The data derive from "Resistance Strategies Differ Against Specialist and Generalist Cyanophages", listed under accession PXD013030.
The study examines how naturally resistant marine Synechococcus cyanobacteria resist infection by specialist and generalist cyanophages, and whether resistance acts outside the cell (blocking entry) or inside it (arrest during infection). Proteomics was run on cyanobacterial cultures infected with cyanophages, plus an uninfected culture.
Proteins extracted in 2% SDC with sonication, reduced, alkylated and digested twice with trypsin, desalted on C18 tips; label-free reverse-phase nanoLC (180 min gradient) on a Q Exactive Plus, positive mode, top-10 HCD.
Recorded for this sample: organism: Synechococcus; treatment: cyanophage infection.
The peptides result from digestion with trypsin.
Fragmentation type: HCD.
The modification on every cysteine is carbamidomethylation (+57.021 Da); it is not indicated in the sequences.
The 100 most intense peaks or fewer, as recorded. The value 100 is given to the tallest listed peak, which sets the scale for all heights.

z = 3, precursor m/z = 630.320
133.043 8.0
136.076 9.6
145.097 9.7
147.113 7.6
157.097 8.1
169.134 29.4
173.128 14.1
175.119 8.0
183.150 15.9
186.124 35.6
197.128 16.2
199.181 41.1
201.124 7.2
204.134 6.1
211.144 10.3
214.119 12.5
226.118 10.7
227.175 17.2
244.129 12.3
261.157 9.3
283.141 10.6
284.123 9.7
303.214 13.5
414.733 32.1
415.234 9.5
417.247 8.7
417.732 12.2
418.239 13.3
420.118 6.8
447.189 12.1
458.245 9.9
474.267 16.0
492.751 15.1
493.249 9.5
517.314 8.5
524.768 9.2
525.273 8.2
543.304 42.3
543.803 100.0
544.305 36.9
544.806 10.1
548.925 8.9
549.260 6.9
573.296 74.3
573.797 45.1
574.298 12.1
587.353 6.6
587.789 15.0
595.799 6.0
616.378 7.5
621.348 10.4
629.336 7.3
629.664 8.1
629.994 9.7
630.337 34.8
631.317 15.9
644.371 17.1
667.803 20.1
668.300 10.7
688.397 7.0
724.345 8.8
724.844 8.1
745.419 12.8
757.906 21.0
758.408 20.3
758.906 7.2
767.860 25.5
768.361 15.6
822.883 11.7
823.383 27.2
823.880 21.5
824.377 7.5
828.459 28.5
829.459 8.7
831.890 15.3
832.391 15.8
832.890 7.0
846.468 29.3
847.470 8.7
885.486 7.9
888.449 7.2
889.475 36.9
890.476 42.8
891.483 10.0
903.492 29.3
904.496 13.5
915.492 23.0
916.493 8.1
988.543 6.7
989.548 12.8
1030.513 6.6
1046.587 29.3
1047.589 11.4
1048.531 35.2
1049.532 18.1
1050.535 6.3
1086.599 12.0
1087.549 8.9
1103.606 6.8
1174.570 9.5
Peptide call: LLQSLCSGN[Deamidated]SPDVVDRK
Confidence: 99%
Modified residues: deamidation on N9 | Intensity explained: 29% | Residues whose order the peaks leave open: P11-D12
Peak labels:
Imm-C(cam) 133.043
y1 147.113
a2 199.181
b2 227.175
y2 303.214
y7^2 414.733
y7^2+i 415.234
y3 418.239
internal-CSGN[Deamidated] 420.118
y8^2 458.245
y4 517.314
y11^2 587.789
y5 616.378
y12^2 667.803
y12^2+i 668.300
y13^2 724.345
y13^2+i 724.844
y14^2 767.860
y14^2+i 768.361
y15-H2O^2 822.883
y15-NH3^2 823.383
y15-NH3^2+i 823.880
y15-NH3^2+2i 824.377
y7 828.459
y7+i 829.459
y15^2 831.890
y15^2+i 832.391
y15^2+2i 832.890
y8 915.492
y8+i 916.493
y9 1030.513
y10 1087.549
y11 1174.570